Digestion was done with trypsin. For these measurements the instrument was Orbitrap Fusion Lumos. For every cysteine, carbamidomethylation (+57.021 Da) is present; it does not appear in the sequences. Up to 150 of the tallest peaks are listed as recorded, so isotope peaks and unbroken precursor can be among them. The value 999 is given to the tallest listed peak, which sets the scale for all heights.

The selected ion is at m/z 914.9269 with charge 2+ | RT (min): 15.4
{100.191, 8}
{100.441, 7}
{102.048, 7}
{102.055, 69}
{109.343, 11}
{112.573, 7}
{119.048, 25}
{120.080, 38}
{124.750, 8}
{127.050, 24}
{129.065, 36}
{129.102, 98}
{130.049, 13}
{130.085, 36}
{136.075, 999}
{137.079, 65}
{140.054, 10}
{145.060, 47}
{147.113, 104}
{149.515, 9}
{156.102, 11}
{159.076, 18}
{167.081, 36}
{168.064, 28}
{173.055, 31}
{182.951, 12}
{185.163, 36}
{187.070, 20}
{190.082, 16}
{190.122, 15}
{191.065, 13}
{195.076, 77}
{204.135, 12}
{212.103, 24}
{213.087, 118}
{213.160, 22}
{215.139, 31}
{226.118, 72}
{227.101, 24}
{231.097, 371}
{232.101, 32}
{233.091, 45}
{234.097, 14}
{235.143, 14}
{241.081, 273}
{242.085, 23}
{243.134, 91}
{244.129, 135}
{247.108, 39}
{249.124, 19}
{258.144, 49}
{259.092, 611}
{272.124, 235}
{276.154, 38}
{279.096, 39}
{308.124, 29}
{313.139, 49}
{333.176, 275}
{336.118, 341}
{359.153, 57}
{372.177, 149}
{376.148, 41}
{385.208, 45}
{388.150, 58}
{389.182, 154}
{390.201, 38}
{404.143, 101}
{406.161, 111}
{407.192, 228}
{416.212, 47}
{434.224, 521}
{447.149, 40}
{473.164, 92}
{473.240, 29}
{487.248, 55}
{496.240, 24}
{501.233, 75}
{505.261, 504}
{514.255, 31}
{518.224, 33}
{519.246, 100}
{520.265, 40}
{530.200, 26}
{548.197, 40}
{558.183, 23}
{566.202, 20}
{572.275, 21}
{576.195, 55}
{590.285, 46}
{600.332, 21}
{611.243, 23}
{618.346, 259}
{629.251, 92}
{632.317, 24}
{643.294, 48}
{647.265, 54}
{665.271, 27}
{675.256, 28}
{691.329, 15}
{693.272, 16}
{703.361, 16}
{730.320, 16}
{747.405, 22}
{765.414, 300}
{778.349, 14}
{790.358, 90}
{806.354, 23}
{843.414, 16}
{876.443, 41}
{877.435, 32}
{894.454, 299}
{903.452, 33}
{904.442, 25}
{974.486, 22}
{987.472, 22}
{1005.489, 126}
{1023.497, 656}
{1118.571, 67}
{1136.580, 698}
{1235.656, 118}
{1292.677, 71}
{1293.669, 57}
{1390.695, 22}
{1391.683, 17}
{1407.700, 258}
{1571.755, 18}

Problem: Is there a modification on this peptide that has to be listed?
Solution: None to report.

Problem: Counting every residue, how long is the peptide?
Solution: Its length is 16 residues.

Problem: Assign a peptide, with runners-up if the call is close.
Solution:
* EEYDGVIEEFLATGEK | 99%

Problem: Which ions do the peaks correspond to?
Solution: 102.055 [a1]; 120.080 [immonium F]; 129.102 [y1-H2O]; 130.085 [y1-NH3]; 136.075 [immonium Y]; 137.079 [immonium Y 13C]; 145.060 [internal-DG-CO]; 147.113 [y1]; 159.076 [internal-TG]; 173.055 [internal-DG]; 185.163 [internal-VI-CO]; 187.070 [internal-GE]; 213.160 [internal-VI]; 215.139 [internal-IE-CO]; 231.097 [a2]; 232.101 [a2 13C]; 241.081 [b2-H2O]; 242.085 [b2-H2O 13C]; 243.134 [internal-IE]; 258.144 [y2-H2O]; 259.092 [b2]; 272.124 [internal-DGV]; 276.154 [y2]; 279.096 [internal-YD]; 333.176 [y3]; 336.118 [internal-YDG]; 359.153 [internal-ATGE]; 372.177 [internal-IEE]; 385.208 [internal-DGVI]; 388.150 [internal-EEF-H2O]; 390.201 [internal-EFL]; 404.143 [b3-H2O]; 406.161 [internal-EEF]; 416.212 [y4-H2O]; 434.224 [y4]; 487.248 [y5-H2O]; 505.261 [y5]; 519.246 [internal-IEEF]; 576.195 [b5-H2O]; 600.332 [y6-H2O]; 618.346 [y6]; 675.256 [b6-H2O]; 693.272 [b6]; 747.405 [y7-H2O]; 765.414 [y7]; 806.354 [b7]; 876.443 [y8-H2O]; 877.435 [y8-NH3]; 894.454 [y8]; 1005.489 [y9-H2O]; 1023.497 [y9]; 1118.571 [y10-H2O]; 1136.580 [y10]; 1235.656 [y11]; 1292.677 [y12]; 1407.700 [y13]

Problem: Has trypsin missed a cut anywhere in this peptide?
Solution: The peptide contains none.